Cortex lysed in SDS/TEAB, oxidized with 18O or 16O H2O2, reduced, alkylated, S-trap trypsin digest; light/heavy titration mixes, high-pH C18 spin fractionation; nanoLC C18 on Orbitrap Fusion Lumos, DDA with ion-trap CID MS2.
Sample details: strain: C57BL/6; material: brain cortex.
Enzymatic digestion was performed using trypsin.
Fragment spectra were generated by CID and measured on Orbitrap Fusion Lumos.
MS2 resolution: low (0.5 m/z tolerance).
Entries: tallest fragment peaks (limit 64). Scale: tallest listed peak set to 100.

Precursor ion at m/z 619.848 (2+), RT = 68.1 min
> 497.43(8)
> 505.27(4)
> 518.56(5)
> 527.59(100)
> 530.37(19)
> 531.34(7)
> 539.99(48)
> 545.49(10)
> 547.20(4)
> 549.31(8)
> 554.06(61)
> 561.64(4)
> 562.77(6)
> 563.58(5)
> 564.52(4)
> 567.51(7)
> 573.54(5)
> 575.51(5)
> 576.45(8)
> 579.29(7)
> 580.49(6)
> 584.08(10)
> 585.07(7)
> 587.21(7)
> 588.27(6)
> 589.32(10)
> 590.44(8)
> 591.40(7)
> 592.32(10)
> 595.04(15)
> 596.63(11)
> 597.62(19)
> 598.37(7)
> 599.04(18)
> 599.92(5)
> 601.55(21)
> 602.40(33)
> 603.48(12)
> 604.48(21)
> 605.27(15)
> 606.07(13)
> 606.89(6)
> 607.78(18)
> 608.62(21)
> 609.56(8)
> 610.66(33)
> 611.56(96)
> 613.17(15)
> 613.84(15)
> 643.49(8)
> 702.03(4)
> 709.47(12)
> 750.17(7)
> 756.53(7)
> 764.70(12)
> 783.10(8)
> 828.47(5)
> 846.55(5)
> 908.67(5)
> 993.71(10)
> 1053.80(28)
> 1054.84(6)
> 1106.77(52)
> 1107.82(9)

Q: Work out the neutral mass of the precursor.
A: Evaluating 2 × (m/z − 1.00728) gives 1237.681 Da.

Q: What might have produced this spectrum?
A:
1. NAPSLLIHFIN, very strong, 99%

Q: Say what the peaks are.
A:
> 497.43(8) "n/a"
> 505.27(4) "n/a"
> 518.56(5) "n/a"
> 527.59(100) "y9^2+"
> 530.37(19) "y4"
> 531.34(7) "y4 13C"
> 539.99(48) "n/a"
> 545.49(10) "n/a"
> 547.20(4) "n/a"
> 549.31(8) "n/a"
> 554.06(61) "b10^2+ or y10-H2O^2+"
> 561.64(4) "n/a"
> 562.77(6) "n/a"
> 563.58(5) "n/a"
> 564.52(4) "n/a"
> 567.51(7) "n/a"
> 573.54(5) "n/a"
> 575.51(5) "n/a"
> 576.45(8) "n/a"
> 579.29(7) "n/a"
> 580.49(6) "n/a"
> 584.08(10) "n/a"
> 585.07(7) "n/a"
> 587.21(7) "n/a"
> 588.27(6) "n/a"
> 589.32(10) "n/a"
> 590.44(8) "n/a"
> 591.40(7) "n/a"
> 592.32(10) "n/a"
> 595.04(15) "n/a"
> 596.63(11) "n/a"
> 597.62(19) "n/a"
> 598.37(7) "n/a"
> 599.04(18) "n/a"
> 599.92(5) "n/a"
> 601.55(21) "n/a"
> 602.40(33) "n/a"
> 603.48(12) "n/a"
> 604.48(21) "n/a"
> 605.27(15) "n/a"
> 606.07(13) "n/a"
> 606.89(6) "n/a"
> 607.78(18) "n/a"
> 608.62(21) "n/a"
> 609.56(8) "n/a"
> 610.66(33) "prec-H2O^2+"
> 611.56(96) "n/a"
> 613.17(15) "n/a"
> 613.84(15) "n/a"
> 643.49(8) "y5"
> 702.03(4) "n/a"
> 709.47(12) "b7"
> 750.17(7) "n/a"
> 756.53(7) "y6"
> 764.70(12) "n/a"
> 783.10(8) "n/a"
> 828.47(5) "n/a"
> 846.55(5) "b8"
> 908.67(5) "n/a"
> 993.71(10) "b9"
> 1053.80(28) "y9"
> 1054.84(6) "y9 13C"
> 1106.77(52) "b10"
> 1107.82(9) "b10 13C"

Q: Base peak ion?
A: Assignment for m/z 527.59: y9^2+, i.e. the last 9 residues (PSLLIHFIN), charge 2+.

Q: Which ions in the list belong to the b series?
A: b7, b8, b9 and b10.